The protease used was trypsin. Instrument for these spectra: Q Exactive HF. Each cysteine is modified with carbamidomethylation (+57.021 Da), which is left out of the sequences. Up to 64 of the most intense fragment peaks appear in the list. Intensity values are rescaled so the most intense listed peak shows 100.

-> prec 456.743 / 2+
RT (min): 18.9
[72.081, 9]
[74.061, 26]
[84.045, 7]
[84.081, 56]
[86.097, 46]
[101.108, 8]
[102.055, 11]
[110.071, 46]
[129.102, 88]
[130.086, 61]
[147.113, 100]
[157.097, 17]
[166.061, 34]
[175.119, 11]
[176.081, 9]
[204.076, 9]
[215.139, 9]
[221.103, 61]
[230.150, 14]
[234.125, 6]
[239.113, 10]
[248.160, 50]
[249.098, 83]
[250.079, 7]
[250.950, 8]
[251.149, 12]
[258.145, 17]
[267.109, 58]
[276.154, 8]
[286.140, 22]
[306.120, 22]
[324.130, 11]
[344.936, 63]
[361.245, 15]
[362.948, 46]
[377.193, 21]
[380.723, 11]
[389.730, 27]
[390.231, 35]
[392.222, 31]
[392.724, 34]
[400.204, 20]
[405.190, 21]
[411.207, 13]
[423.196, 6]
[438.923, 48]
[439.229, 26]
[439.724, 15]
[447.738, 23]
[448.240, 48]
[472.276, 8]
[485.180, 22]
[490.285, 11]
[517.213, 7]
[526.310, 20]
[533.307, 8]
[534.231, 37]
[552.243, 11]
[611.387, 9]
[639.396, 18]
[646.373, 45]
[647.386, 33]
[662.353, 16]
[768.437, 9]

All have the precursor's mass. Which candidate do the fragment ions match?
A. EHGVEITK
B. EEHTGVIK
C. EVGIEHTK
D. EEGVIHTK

The answer is A, EHGVEITK.

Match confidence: confident
Identified fragments: 72.08 = imm(V), 74.06 = imm(T), 84.05 = imm(E-H2O), 84.08 = imm(K-NH3), 86.10 = imm(L/I), 101.11 = imm(K), 102.06 = a1, 110.07 = imm(H), 129.10 = y1-H2O, 130.09 = y1-NH3, 147.11 = y1, 157.10 = internal-GV, 215.14 = internal-IT, 230.15 = y2-H2O, 239.11 = a2, 248.16 = y2, 249.10 = b2-H2O, 267.11 = b2, 286.14 = internal-GVE, 306.12 = b3-H2O, 324.13 = b3, 361.25 = y3, 392.22 = y7 2+, 405.19 = b4-H2O, 423.20 = b4, 447.74 = precursor-H2O 2+, 472.28 = y4-H2O, 490.29 = y4, 534.23 = b5-H2O, 552.24 = b5, 646.37 = y6